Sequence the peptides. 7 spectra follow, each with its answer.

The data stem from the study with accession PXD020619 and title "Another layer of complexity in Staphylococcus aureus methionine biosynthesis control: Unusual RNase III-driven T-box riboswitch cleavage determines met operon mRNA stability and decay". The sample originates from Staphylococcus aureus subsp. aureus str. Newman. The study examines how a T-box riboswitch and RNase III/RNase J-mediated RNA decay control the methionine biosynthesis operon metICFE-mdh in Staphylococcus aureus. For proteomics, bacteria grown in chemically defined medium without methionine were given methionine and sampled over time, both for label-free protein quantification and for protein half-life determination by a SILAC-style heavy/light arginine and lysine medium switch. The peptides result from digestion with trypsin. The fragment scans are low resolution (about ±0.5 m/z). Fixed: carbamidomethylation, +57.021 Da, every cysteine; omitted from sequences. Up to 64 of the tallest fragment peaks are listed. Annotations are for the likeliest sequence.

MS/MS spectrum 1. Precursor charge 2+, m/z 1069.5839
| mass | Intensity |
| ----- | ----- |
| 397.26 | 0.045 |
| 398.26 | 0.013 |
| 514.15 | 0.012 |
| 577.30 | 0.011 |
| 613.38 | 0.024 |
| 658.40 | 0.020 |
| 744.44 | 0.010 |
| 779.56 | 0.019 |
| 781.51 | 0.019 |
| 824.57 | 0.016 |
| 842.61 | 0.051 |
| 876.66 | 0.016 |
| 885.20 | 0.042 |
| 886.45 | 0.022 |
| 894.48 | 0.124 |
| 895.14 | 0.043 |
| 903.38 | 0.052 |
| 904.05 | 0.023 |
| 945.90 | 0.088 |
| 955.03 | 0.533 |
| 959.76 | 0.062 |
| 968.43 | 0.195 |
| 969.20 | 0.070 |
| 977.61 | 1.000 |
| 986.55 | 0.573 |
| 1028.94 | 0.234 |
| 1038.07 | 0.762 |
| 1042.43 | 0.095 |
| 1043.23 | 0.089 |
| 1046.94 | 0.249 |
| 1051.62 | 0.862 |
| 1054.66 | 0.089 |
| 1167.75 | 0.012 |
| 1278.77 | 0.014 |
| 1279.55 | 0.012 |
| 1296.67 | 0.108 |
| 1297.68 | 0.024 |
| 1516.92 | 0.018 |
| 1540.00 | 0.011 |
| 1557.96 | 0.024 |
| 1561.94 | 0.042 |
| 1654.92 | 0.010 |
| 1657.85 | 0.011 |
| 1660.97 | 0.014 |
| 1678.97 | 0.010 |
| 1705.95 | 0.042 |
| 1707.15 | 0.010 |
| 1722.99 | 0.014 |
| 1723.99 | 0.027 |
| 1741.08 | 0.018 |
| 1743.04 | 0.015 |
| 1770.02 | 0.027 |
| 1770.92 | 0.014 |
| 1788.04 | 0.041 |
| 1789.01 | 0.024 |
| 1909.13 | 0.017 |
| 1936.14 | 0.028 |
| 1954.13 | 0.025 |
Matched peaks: 842.61 y6; 1557.96 y12; 986.55 y17++; 1296.67 b12; 1561.94 b14; 1788.04 b16; 894.48 b16++; 1051.62 b10-NH3; 1278.77 b12-H2O; 1770.02 b16-H2O; 1936.14 b17-H2O; 977.61 b17++ or y17-H2O++; 1297.68 b12 M+1; 1789.01 b16 M+1
Best candidate: R[Label:13C(6)15N(4)]VGGSNYQVPVEVR[Label:13C(6)15N(4)]PER[Label:13C(6)15N(4)]R[Label:13C(6)15N(4)] (fairly high)

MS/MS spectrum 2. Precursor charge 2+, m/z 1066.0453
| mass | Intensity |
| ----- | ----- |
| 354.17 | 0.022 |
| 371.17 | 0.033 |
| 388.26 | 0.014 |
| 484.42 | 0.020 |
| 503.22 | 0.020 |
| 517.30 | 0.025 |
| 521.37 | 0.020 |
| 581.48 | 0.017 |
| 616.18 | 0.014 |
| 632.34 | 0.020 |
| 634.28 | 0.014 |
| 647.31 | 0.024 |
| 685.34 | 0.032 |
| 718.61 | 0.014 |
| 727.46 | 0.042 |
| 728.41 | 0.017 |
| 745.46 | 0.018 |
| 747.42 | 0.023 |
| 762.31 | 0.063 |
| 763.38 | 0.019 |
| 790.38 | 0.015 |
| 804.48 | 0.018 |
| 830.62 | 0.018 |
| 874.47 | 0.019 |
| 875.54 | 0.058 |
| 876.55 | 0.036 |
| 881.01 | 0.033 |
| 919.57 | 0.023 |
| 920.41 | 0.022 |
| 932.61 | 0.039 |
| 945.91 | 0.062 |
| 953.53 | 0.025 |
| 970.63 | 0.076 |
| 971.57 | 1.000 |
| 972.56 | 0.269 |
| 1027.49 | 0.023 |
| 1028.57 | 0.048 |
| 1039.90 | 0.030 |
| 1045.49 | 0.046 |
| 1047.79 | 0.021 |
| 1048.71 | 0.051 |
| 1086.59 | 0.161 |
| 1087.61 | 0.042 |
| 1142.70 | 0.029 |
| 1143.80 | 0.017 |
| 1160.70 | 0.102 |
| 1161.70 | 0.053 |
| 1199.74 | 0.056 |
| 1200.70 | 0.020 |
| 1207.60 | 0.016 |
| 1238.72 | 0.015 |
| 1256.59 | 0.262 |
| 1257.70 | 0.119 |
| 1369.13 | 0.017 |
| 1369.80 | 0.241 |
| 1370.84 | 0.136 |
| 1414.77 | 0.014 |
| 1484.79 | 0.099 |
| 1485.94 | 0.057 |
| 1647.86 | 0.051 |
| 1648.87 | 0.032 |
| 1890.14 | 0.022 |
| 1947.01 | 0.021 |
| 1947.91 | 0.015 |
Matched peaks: 727.46 y6; 874.47 y7; 971.57 y8; 1086.59 y9; 1199.74 y10; 1256.59 y11; 1369.80 y12; 685.34 y12++; 1484.79 y13; 1647.86 y14; 881.01 y15++; 1890.14 y16; 371.17 b3; 484.42 b4; 647.31 b5; 762.31 b6; 875.54 b7; 932.61 b8; 1045.49 b9; 1160.70 b10; 1257.70 b11; 1947.01 b17; 953.53 y8-H2O; 1238.72 y11-H2O; 354.17 b3-NH3; 745.46 b6-NH3; 1027.49 b9-H2O; 1028.57 b9-NH3; 1142.70 b10-H2O; 728.41 y6 M+1; 763.38 b6 M+1; 876.55 b7 M+1; 972.56 y8 M+1; 1087.61 y9 M+1; 1143.80 b10-H2O M+1; 1161.70 b10 M+1; 1200.70 y10 M+1; 1370.84 y12 M+1; 1485.94 y13 M+1; 1648.87 y14 M+1; 1947.91 b17 M+1
Best candidate: LQELYDLGIDPFGSK[Label:13C(6)15N(2)]FDR[Label:13C(6)15N(4)] (high)

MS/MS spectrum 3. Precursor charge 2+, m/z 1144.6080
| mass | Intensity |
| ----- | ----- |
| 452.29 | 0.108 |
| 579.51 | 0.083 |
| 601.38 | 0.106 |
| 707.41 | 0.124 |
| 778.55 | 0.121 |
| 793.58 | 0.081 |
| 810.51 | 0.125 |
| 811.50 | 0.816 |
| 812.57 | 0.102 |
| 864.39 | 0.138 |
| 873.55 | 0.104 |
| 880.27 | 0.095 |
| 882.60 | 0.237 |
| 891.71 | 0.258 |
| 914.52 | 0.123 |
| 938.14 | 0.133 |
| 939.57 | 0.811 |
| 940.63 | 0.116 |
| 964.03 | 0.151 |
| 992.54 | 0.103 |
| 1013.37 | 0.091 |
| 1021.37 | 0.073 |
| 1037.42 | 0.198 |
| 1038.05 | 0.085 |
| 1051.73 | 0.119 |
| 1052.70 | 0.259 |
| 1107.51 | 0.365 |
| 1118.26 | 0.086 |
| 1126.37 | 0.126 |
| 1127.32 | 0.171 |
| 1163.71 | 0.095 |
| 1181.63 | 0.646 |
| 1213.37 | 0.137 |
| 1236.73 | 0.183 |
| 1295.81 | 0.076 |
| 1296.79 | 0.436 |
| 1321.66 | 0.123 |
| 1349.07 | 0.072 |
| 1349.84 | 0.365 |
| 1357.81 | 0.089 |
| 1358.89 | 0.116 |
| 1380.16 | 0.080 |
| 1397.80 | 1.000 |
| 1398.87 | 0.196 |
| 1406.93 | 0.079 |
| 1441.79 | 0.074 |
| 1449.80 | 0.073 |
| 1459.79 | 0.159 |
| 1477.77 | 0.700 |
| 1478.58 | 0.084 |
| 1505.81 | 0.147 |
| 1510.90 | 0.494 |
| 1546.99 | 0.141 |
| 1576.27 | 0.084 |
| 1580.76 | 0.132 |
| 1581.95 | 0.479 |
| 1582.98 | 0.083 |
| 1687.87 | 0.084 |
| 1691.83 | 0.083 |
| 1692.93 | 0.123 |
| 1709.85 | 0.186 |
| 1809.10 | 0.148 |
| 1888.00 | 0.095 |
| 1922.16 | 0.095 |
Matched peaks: 601.38 y5; 811.50 y7; 882.60 y8; 939.57 y9; 1052.70 y10; 1181.63 y11; 1296.79 y12; 1397.80 y13; 1510.90 y14; 1581.95 y15; 1709.85 y16; 1809.10 y17; 1922.16 y18; 579.51 b5; 707.41 b6; 778.55 b7; 891.71 b8; 992.54 b9; 1107.51 b10; 1236.73 b11; 1349.84 b12; 1406.93 b13; 1477.77 b14; 1687.87 b16; 1888.00 b18; 793.58 y7-H2O; 1163.71 y11-H2O; 1692.93 y16-NH3; 873.55 b8-H2O; 1459.79 b14-H2O; 452.29 a4; 1449.80 a14; 812.57 y7 M+1; 940.63 y9 M+1; 1398.87 y13 M+1; 1478.58 b14 M+1; 1582.98 y15 M+1
Best candidate: K[Label:13C(6)15N(2)]DDIVQAITDELGAPLSLSER[Label:13C(6)15N(4)] (high)

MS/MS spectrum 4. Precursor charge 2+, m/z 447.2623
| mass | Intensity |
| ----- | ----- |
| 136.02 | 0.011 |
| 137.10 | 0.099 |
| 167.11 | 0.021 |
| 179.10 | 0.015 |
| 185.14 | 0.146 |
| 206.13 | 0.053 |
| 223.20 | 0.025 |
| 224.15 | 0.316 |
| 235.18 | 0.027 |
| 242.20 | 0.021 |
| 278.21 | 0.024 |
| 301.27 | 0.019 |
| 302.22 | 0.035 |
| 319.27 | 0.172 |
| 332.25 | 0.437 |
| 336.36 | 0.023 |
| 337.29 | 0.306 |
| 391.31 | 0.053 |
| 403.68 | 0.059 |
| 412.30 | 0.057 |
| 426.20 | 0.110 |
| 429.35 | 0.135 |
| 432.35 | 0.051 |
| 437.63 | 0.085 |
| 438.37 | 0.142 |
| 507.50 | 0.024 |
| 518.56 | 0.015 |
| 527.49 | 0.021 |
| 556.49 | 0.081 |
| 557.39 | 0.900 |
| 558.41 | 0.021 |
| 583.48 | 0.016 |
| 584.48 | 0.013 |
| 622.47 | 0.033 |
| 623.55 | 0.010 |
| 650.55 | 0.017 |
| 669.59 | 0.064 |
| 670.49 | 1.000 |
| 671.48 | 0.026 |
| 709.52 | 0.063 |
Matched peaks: 185.14 y1; 557.39 y5; 670.49 y6; 224.15 b2; 337.29 b3; 507.50 b5; 709.52 b7; 167.11 y1-H2O; 426.20 y4-H2O; 206.13 b2-H2O; 319.27 b3-H2O; 432.35 b4-H2O; 438.37 p-H2O++; 558.41 y5 M+1; 671.48 y6 M+1
Best candidate: SK[Label:13C(6)15N(2)]IIGSDR[Label:13C(6)15N(4)] (high)

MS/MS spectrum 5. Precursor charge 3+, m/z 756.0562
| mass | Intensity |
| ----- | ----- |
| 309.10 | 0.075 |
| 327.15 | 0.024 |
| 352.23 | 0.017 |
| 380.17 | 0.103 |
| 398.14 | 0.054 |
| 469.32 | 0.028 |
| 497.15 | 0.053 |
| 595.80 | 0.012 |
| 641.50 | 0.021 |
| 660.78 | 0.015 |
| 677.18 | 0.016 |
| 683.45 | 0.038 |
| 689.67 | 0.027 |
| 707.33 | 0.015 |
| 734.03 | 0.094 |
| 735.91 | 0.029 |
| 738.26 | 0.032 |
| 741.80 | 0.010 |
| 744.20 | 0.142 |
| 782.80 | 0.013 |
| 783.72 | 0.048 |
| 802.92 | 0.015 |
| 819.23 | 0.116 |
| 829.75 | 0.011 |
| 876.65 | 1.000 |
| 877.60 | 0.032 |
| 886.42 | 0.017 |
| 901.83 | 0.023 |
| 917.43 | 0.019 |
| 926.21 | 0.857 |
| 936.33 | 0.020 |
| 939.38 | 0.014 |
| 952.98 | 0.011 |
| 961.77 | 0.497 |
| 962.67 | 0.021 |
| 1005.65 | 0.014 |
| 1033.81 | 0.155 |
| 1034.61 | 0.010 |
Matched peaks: 734.03 y13++; 783.72 y14++; 819.23 y15++; 876.65 y16++; 926.21 y17++; 961.77 y18++; 641.50 y18+++; 1033.81 y20++; 689.67 y20+++; 327.15 b4-H2O; 398.14 b5-H2O; 497.15 b6-H2O
Best candidate: EAGSAVDAVFESIQNSLAK[Label:13C(6)15N(2)]GEK[Label:13C(6)15N(2)] (fairly high)

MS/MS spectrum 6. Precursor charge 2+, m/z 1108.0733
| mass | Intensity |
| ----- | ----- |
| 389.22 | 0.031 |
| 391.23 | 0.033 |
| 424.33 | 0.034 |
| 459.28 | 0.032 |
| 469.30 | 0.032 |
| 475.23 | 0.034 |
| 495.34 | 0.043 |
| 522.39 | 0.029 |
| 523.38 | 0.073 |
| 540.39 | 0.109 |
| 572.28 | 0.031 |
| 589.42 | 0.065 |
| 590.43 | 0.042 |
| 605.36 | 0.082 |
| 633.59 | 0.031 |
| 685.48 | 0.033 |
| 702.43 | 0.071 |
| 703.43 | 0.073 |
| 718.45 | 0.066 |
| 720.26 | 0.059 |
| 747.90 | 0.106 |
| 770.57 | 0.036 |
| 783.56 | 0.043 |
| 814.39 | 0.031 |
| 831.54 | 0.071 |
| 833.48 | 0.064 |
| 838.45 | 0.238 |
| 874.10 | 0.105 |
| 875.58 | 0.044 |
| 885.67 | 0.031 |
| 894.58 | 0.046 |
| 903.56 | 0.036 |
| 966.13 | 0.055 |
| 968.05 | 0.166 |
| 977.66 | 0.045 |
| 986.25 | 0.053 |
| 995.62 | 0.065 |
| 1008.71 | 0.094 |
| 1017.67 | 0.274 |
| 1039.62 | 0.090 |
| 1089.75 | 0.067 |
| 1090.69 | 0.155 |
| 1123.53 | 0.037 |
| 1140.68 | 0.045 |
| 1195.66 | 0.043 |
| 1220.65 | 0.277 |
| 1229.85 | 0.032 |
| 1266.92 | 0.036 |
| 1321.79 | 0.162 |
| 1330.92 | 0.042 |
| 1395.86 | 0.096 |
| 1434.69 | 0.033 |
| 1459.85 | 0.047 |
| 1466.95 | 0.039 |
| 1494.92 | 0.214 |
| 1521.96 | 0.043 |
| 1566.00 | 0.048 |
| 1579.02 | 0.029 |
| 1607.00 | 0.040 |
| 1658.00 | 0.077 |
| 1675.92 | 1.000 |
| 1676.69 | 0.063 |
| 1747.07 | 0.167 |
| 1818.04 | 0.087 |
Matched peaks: 1123.53 y9; 1220.65 y10; 1321.79 y11; 1434.69 y12; 1521.96 y13; 1675.92 y15; 838.45 y15++; 1747.07 y16; 874.10 y16++; 1818.04 y17; 966.13 y18++; 469.30 b5; 540.39 b6; 894.58 b10; 995.62 b11; 1229.85 b13; 1330.92 b14; 1459.85 b15; 1607.00 b16; 968.05 b19++; 1017.67 b20++; 1658.00 y15-H2O; 522.39 b6-H2O; 523.38 b6-NH3; 977.66 b11-H2O; 1008.71 b20-H2O++
Best candidate: GQVLAAPGSITPHTEFKAEVY (high)

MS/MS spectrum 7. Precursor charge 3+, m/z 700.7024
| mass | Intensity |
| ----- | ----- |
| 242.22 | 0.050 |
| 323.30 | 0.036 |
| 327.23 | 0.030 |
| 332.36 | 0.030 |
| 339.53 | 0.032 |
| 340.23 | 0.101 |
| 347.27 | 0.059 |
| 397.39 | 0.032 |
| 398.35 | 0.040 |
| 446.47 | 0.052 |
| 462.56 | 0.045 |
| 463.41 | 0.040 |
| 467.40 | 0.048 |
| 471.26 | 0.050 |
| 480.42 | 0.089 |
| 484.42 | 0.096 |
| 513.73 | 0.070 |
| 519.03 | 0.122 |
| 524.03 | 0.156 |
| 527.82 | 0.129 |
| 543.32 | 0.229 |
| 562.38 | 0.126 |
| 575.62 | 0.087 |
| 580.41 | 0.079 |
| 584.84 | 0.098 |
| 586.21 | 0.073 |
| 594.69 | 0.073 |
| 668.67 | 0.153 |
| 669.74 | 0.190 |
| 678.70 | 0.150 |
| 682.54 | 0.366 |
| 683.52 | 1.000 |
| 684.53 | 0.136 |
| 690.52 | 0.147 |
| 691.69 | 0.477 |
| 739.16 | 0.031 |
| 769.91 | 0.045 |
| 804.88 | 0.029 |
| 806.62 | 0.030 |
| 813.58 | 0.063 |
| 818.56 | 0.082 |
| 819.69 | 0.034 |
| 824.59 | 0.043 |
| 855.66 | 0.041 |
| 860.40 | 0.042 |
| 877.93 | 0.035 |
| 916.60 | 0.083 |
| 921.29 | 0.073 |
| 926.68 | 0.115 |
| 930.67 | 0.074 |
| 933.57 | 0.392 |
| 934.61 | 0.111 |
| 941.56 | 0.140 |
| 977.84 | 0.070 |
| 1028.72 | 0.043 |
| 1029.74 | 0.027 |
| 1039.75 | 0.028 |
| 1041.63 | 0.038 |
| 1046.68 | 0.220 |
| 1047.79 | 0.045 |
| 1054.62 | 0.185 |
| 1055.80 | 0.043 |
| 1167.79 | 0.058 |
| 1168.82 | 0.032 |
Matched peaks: 347.27 y3; 562.38 y5; 690.52 y6; 818.56 y7; 933.57 y8; 467.40 y8++; 1046.68 y9; 524.03 y9++; 580.41 y10++; 824.59 y15++; 941.56 b9; 471.26 b9++; 1054.62 b10; 527.82 b10++; 1167.79 b11; 769.91 b14++; 977.84 b18++; 916.60 y8-NH3; 519.03 b10-H2O++; 575.62 b11-H2O++; 819.69 y7 M+1; 934.61 y8 M+1; 1047.79 y9 M+1; 1055.80 b10 M+1; 1168.82 b11 M+1
Best candidate: LKPNTDSNALIDQQNTSIK (high)